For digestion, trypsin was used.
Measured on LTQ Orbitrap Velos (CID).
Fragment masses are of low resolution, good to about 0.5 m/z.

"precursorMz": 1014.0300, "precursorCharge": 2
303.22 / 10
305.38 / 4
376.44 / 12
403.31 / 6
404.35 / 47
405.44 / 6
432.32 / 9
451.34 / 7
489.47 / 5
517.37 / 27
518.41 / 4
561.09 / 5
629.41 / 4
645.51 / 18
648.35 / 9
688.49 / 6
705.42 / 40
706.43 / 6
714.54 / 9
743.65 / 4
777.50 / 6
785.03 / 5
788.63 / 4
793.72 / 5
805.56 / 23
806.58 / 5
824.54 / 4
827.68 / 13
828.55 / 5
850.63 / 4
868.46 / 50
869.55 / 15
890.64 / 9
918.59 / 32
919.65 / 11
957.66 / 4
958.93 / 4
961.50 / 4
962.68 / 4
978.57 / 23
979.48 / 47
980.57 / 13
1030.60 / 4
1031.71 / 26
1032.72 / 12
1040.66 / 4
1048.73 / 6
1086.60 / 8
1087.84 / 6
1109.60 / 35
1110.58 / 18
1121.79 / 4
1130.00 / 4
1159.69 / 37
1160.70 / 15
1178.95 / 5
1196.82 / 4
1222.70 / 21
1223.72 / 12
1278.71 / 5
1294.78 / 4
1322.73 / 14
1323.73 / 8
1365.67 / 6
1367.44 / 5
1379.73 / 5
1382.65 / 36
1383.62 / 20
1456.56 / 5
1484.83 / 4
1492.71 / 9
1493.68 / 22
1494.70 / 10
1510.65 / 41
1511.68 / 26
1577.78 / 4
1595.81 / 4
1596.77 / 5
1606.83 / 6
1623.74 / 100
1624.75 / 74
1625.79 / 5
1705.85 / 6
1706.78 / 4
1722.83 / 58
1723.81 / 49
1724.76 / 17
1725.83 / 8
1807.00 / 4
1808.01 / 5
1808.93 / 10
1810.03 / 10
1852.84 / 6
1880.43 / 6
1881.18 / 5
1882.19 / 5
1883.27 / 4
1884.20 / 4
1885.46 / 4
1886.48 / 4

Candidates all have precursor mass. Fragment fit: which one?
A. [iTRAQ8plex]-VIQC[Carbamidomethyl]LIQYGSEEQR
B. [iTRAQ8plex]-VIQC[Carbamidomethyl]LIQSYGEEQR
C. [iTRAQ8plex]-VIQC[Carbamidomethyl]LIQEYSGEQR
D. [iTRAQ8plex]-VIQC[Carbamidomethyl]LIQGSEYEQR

Answer: A

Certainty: very high
Annotated peaks:
- 303.22: y(2)
- 376.44: a(1)
- 404.35: b(1)
- 405.44: b(1) isotope
- 432.32: y(3)
- 489.47: a(2)
- 517.37: b(2)
- 518.41: b(2) isotope
- 645.51: b(3)
- 648.35: y(5)
- 705.42: y(6)
- 706.43: y(6) isotope
- 777.50: a(4)
- 788.63: b(4)-NH3
- 805.56: b(4)
- 806.58: b(4) isotope
- 868.46: y(7)
- 869.55: y(7) isotope
- 890.64: a(5)
- 918.59: b(5)
- 919.65: b(5) isotope
- 978.57: y(8)-H2O
- 979.48: y(8)-NH3
- 980.57: y(8)-NH3 isotope
- 1031.71: b(6)
- 1032.72: b(6) isotope
- 1109.60: y(9)
- 1110.58: y(9) isotope
- 1159.69: b(7)
- 1160.70: b(7) isotope
- 1222.70: y(10)
- 1223.72: y(10) isotope
- 1294.78: a(8)
- 1322.73: b(8)
- 1323.73: b(8) isotope
- 1365.67: y(11)-NH3
- 1379.73: b(9)
- 1382.65: y(11)
- 1383.62: y(11) isotope
- 1492.71: y(12)-H2O
- 1493.68: y(12)-NH3
- 1494.70: y(12)-NH3 isotope
- 1510.65: y(12)
- 1511.68: y(12) isotope
- 1595.81: b(11)
- 1606.83: y(13)-NH3
- 1623.74: y(13)
- 1624.75: y(13) isotope